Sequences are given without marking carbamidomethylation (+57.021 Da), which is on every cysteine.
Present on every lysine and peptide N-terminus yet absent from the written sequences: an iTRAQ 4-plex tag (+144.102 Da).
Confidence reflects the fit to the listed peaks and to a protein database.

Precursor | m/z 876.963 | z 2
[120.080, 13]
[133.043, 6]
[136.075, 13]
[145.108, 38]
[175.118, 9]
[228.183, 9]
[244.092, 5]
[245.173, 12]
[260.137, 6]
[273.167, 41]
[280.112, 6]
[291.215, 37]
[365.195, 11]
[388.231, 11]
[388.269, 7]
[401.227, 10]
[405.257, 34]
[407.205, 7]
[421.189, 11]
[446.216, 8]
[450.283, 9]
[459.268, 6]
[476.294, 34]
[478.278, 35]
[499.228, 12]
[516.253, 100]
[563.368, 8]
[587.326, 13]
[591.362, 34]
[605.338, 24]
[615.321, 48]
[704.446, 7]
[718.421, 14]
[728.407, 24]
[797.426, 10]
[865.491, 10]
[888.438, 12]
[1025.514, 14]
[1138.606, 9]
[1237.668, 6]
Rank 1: QQDVLCFLEANK (secure, 99%)
PTMs: only the fixed ones
Formula: C71[13C]6H125N19[15N]2O23S
Theoretical neutral mass: 1751.9120 Da
Explained intensity: 75%
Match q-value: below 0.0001
Source protein: Adapter Sh3bgrl (Sh3bgrl, Q9JJU8)
Protein positions: 20-31
Residues whose order the peaks leave open: none
Matched peaks: 516.253 b3 | 615.321 b4 | 273.167 b1 | 145.108 intact tag | 291.215 y1 | 476.294 y3 | 405.257 y2 | 605.338 y4 | 728.407 b5 | 718.421 y5 | 1025.514 y7 | 587.326 y4-H2O | 120.080 imm F | 245.173 a1 | 499.228 b3-NH3 | 888.438 b6 | 388.231 y2-NH3 | 421.189 int. LCF | 865.491 y6 | 401.227 b2 | 1138.606 y8 | 459.268 y3-NH3 | 1237.668 y9 | 133.043 imm C(cam) | 244.092 int. QD

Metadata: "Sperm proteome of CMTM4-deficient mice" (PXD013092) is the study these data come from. The sample comes from Mus musculus. Sample conditions: material: sperm; itraq mix: Cmtm4 knockout and wild type. Proteins were cut into peptides with trypsin. The measurements were made on Q Exactive.